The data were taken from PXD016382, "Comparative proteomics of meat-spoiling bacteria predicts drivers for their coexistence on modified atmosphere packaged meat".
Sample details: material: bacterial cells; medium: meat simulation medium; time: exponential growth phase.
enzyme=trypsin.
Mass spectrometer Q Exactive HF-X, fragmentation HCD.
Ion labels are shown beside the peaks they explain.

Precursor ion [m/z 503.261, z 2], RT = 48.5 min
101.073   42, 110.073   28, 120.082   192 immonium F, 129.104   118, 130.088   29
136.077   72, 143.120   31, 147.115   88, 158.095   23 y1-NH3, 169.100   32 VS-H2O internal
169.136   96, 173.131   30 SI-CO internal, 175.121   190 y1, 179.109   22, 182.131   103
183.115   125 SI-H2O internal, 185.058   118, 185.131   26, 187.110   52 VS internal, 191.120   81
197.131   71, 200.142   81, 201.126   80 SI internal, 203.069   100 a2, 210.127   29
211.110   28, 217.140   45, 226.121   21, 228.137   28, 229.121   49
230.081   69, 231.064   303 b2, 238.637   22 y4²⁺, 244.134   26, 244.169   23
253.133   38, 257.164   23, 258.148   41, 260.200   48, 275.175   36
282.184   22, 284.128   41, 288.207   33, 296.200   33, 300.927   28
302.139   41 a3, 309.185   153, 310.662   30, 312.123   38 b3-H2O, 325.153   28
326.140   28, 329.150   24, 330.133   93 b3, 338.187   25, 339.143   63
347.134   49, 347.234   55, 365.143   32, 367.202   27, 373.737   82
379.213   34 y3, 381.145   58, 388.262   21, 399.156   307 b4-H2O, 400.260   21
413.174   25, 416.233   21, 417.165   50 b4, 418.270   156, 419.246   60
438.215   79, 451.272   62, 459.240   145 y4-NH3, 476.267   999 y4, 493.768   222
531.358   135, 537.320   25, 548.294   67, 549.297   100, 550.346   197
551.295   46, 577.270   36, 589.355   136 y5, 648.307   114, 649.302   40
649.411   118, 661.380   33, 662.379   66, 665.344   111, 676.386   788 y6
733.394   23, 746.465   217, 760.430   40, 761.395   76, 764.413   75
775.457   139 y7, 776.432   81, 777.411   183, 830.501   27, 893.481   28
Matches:
#1 N[Deamidated]DVSIPGFR	98%
Modified residues: deamidation on N1; Calculated monoisotopic mass: 1004.4927 Da; Explained intensity: 45%; Bonds covered: 6 of 8; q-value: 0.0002; Neutral mass: 1004.507 Da; Order taken from the database: N1-D2, G7-F8